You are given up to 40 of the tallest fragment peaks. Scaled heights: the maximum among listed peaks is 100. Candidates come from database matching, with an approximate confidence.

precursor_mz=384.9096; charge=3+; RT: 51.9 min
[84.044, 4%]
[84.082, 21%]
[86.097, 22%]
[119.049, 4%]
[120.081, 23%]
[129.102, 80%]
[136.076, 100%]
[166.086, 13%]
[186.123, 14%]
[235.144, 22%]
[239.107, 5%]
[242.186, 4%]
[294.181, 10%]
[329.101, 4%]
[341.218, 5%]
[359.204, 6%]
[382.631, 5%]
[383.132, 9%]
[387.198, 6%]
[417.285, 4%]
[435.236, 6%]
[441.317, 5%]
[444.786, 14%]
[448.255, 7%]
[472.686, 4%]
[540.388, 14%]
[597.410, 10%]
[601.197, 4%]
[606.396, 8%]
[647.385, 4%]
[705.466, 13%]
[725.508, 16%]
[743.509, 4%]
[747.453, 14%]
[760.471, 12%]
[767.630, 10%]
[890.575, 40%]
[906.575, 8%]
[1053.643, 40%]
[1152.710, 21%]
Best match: VYGKVKALKF
Est. probability: 99%
Molecular formula: C57H93N13O12; Theoretical neutral mass: 1151.7067 Da; Error: +0.3 ppm; Intensity explained: 60%; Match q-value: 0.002; Protein: 2-5A-dependent ribonuclease (RNASEL, Q05823); Protein positions: 134-143; Protein's organism: Homo sapiens; Order not fixed by the main ion series: K6-L8
Interpreted peaks: y1 (166.086); y2 (294.181); y5 (606.396); y6 (705.466); y7++ (417.285); y8 (890.575); y9 (1053.643); b4 (448.255); a2 (235.144); parent (1152.710); int GK (186.123); int LK (242.186); int KALK (441.317); immonium K-NH3 (84.082); immonium L/I (86.097); immonium F (120.081); immonium Y (136.076)

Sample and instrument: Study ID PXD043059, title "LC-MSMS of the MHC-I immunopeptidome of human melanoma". The sample was taken from Homo sapiens. Experimental condition: extract: MHC class I immunoprecipitated peptides. Keep in mind that nobody digested this sample with a protease before measuring it. Mass spectrometer used: orbitrap.